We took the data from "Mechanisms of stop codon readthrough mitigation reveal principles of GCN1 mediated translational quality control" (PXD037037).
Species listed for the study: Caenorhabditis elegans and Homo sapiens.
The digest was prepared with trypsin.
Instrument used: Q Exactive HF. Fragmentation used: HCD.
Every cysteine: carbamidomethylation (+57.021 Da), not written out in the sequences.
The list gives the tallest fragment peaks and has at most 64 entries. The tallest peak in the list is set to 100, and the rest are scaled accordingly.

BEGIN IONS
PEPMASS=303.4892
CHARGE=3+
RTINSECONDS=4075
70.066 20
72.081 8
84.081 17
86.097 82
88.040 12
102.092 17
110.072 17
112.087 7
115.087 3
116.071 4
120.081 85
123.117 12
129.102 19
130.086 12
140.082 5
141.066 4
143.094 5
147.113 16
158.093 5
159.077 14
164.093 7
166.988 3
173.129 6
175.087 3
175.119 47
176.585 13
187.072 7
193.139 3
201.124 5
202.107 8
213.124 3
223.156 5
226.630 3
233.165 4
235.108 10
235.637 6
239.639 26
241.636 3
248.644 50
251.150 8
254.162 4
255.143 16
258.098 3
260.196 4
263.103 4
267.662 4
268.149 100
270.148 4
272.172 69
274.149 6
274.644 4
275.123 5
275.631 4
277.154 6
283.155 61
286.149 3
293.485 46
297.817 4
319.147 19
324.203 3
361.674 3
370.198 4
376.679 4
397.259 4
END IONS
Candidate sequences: no confident match
Observed mass: 907.446 Da